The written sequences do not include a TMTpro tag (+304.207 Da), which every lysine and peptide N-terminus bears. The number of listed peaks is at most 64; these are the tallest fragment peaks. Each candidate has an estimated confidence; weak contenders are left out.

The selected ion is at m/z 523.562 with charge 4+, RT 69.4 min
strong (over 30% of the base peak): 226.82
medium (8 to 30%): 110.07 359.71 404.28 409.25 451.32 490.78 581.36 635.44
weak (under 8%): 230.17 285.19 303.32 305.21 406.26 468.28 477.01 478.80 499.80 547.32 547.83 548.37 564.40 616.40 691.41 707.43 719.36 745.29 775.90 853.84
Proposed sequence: YLHVYIPHEALK [very strong, 99%]
Monoisotopic mass: 2090.2174 Da
Share of listed intensity explained: 46%
Bond coverage: 9 of 11
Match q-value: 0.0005
Protein match: Putative lipopolysaccharide biosynthesis protein (Bd0618, Q6MQ65)
Location: 465-476
Species: Bdellovibrio bacteriovorus
Order not fixed by the main ion series: P7-E9
Fragment annotation: 359.71 [b3++]; 451.32 [y1+]; 110.07 [Imm-H]; 409.25 [b4++]; 581.36 [b2+]; 490.78 [b5++]; 635.44 [y3+]; 564.40 [y2+]; 305.21 [tag ion]; 468.28 [b1+]; 499.80 [y6++]; 547.32 [b6++]; 547.83 [y7-NH3++]

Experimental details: The sample under study is from Bdellovibrio bacteriovorus HD100. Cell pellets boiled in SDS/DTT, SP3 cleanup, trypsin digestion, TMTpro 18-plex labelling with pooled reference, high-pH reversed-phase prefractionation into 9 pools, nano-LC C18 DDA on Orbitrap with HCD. Experimental condition: strain: HD100 and K-12 MG1655; material: cell pellet; genotype: wild type; medium: Ca/HEPES buffer. Protease used: trypsin. Analysis was carried out on Orbitrap Fusion Lumos.